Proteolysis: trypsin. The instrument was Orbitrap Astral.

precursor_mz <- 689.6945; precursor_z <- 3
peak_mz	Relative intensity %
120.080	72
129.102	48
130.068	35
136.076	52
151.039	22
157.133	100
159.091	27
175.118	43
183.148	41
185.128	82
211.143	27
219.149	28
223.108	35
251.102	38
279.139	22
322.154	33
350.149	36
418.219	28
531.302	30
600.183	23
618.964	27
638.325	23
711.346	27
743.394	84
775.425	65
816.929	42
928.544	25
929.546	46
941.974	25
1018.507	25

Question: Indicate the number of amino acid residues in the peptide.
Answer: A total of 17 residues.

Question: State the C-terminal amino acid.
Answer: Arginine (R).

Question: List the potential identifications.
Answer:
1. ALSYFPIKEENPFLGWR, probability 99%

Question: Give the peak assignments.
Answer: imm(F) = 120.080; imm(Y) = 136.076; a2 = 157.133; imm(W) = 159.091; y1 = 175.118; internal PI-CO = 183.148; b2 = 185.128; internal PI = 211.143; internal SY-CO = 223.108; internal SY = 251.102; y3 = 418.219; y4 = 531.302; y10++ = 638.325; y12++ = 743.394; y6 = 775.425; y13++ = 816.929; y15++ = 941.974; y8 = 1018.507

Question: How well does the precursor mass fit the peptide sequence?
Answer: The calculated value is m/z 689.6948, and the resulting error is -0.4 ppm.

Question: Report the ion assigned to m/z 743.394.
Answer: The peak at m/z 743.394 is assigned to y12++, which represents the last 12 residues (PIKEENPFLGWR), charge 2+.